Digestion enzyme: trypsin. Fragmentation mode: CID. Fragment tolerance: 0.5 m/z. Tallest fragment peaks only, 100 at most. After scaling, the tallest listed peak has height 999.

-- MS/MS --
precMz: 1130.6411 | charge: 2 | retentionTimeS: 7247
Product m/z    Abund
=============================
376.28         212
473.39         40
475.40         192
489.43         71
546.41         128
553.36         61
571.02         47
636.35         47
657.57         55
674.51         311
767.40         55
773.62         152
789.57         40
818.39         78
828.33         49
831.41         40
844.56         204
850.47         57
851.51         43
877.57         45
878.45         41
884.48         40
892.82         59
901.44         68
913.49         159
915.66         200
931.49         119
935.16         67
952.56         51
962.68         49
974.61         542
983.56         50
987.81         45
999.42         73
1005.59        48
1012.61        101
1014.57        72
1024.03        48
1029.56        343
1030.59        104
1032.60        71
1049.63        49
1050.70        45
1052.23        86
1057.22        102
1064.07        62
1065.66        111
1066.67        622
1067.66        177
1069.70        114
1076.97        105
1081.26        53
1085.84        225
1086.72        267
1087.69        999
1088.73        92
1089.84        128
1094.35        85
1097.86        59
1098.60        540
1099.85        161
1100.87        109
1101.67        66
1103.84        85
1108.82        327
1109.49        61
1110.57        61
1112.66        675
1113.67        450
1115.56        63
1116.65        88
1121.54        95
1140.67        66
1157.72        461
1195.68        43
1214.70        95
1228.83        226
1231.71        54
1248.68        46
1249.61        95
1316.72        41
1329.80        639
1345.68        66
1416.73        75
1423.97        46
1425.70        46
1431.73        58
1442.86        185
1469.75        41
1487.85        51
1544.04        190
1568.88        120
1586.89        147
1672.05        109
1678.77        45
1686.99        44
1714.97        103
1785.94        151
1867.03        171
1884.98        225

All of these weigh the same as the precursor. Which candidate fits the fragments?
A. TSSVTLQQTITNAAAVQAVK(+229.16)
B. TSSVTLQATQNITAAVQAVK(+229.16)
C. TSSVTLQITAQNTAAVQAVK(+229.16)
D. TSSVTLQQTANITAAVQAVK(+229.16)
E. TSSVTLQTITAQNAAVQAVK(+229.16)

Choice E (TSSVTLQTITAQNAAVQAVK(+229.16)). Matching the b and y ions to the spectrum gives 19 for A, 17 for B, 19 for C, 18 for D and 27 for E.

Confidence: 0.99
What each peak is: y(1) at 376.28; y(2) at 475.40; y(3) at 546.41; y(4) at 674.51; y(5) at 773.62; b(8) at 818.39; y(6) at 844.56; b(9)-H2O at 913.49; y(7) at 915.66; b(9) at 931.49; y(8)-NH3 at 1012.61; b(10)-H2O at 1014.57; y(8) at 1029.56; y(8) 13C at 1030.59; b(10) at 1032.60; prec-H2O^2+ at 1121.54; y(9)-NH3 at 1140.67; y(9) at 1157.72; b(12)-NH3 at 1214.70; y(10) at 1228.83; b(12) at 1231.71; y(11) at 1329.80; b(13) at 1345.68; b(14) at 1416.73; y(12) at 1442.86; b(15)-H2O at 1469.75; b(15) at 1487.85; y(13) at 1544.04; b(16)-H2O at 1568.88; b(16) at 1586.89; y(14) at 1672.05; a(17) at 1686.99; b(17) at 1714.97; b(18) at 1785.94; b(19)-H2O at 1867.03; b(19) at 1884.98